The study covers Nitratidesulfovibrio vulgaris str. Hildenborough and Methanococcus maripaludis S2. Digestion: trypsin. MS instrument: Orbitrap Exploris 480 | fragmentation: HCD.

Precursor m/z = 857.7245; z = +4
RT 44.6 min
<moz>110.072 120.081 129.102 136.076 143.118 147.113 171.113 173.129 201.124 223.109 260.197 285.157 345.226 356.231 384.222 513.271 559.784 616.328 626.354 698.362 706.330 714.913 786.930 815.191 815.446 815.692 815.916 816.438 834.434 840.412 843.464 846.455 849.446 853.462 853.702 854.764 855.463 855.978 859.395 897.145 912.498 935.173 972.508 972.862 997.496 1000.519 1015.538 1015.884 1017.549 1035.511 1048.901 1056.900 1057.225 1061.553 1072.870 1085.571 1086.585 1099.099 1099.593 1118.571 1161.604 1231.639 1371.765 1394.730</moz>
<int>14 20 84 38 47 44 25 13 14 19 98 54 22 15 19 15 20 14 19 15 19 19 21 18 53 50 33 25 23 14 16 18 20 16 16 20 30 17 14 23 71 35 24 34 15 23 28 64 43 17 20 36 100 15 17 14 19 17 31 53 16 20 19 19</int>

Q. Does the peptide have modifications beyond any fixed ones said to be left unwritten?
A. No modifications to list.

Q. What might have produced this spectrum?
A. GINVELIKDILERTDNPIYIGGGIKSEDDLK
Match confidence: 90%

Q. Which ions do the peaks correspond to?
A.
- y1, 147.113
- y2, 260.197
- y6, 706.330
- y7, 834.434
- y10, 1061.553
- y11, 1118.571
- y11++, 559.784
- y12, 1231.639
- y12++, 616.328
- y13, 1394.730
- y24+++, 897.145
- y27+++, 1015.538
- y29+++, 1086.585
- y29++++, 815.191
- y30++++, 843.464
- b2, 171.113
- b3, 285.157
- b4, 384.222
- b5, 513.271
- b6, 626.354
- b15++, 855.463
- b16++, 912.498
- b18++, 1017.549
- b19++, 1099.099
- b29+++, 1056.900
- y1-H2O, 129.102
- b15-H2O++, 846.455
- a2, 143.118
- a4, 356.231
- precursor-NH3++++, 853.462
- Imm-Y, 136.076
- y29++++ isotope, 815.446
- y29++++ 2nd isotope, 815.692
- b29+++ isotope, 1057.225
- b19++ isotope, 1099.593